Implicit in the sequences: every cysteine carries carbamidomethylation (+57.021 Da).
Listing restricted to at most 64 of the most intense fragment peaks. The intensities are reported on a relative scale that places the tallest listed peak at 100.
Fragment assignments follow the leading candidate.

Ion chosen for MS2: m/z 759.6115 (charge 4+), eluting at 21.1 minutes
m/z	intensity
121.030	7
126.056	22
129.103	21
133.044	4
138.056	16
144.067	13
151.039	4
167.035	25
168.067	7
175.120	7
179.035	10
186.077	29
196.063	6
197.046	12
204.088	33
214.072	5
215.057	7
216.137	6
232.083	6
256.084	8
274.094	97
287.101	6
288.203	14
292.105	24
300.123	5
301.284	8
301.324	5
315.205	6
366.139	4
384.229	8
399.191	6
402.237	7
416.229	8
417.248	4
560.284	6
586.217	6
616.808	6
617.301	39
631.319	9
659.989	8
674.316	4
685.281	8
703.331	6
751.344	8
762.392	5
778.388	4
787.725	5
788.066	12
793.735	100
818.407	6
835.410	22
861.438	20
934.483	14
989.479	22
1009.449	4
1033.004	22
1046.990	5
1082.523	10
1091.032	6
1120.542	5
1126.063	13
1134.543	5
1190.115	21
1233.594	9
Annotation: {"175.120": "y1 +R", "288.203": "y2 +L", "417.248": "y3 +E", "818.407": "y13++", "989.479": "y17++", "659.989": "y17+++", "1033.004": "y18++ +S", "1082.523": "y19++ +V", "1126.063": "y20++ +S", "216.137": "b2 +KS", "315.205": "b3 +V", "402.237": "b4 +S", "384.229": "b4-H2O", "138.056": "oxonium HexNAc fragment", "144.067": "oxonium HexNAc fragment", "168.067": "oxonium HexNAc-2H2O", "186.077": "oxonium HexNAc-H2O", "204.088": "oxonium HexNAc", "274.094": "oxonium NeuAc-H2O", "292.105": "oxonium NeuAc", "366.139": "oxonium HexHexNAc", "793.735": "Y0+++", "861.438": "Y1+++", "133.044": "immonium C(cam)"}
Best hit: KSVSPSASPVVCYQSNRDELR with O-linked sugar of composition HexNAc1Hex1NeuAc1 (+656.228 Da) (unlocalised)
ID confidence: fairly high, 90%
Precursor neutral mass: 3034.417 Da

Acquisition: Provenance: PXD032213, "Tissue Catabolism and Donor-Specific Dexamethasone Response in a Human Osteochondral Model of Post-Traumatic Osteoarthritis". The sample analysed here came from Homo sapiens. Sample conditions: material: explant culture medium; clinical group: normal (Collins grade 0-1); treatment: mechanical injury + TNF-alpha/IL-6/sIL-6R; dose: 60% strain impact; 25 ng/mL TNF-alpha + 50 ng/mL IL-6 + 250 ng/mL sIL-6R; time: pooled medium days 3-21; medium: low-glucose phenol red-free DMEM. The protease used was trypsin. Data were collected with HCD fragmentation on Q Exactive HF-X.